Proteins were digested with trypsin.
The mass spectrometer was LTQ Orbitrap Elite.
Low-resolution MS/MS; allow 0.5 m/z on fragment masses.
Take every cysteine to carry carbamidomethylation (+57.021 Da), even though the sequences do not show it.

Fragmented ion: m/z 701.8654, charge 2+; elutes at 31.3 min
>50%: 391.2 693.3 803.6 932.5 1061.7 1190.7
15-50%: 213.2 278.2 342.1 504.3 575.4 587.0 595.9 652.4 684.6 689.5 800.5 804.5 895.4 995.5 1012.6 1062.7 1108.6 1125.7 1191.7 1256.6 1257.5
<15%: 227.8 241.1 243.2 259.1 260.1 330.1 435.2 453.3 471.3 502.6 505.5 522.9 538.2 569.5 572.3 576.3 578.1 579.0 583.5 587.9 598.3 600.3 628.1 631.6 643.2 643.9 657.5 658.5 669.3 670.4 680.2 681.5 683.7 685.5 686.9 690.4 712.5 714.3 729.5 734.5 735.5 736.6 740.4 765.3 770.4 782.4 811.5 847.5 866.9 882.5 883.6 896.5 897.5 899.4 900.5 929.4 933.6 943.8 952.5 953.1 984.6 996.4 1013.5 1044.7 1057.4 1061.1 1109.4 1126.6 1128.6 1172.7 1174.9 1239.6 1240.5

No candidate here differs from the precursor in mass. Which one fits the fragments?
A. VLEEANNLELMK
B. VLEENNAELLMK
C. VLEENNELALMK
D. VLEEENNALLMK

It's D: VLEEENNALLMK.

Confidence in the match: 0.99
Peaks accounted for: prec-H2O++ 693.3 | y10 1190.7 | y9 1061.7 | y7 803.6 | y3 391.2 | y8 932.5 | y10++ 595.9 | y2 278.2 | y5 575.4 | y6 689.5 | y11++ 652.4 | y4 504.3 | b9-NH3 995.5 | b10 1125.7 | a7 800.5 | b9 1012.6 | y9 M+1 1062.7 | b2 213.2 | y10 M+1 1191.7 | y7 M+1 804.5 | b3 342.1 | b10-NH3 1108.6 | b11 1256.6 | b11 M+1 1257.5 | y8 M+1 933.6 | b8-NH3 882.5 | b4 471.3 | b5 600.3 | b10 M+1 1126.6 | b9-NH3 M+1 996.4 | y6 M+1 690.4 | b9 M+1 1013.5 | b8 899.4 | y5 M+1 576.3 | y4 M+1 505.5 | b11-NH3 1239.6 | b7-NH3 811.5 | b8-NH3 M+1 883.6 | b6 714.3 | b8 M+1 900.5 | b4-H2O 453.3 | b11-NH3 M+1 1240.5 | a9 984.6 | a5 572.3 | b10-NH3 M+1 1109.4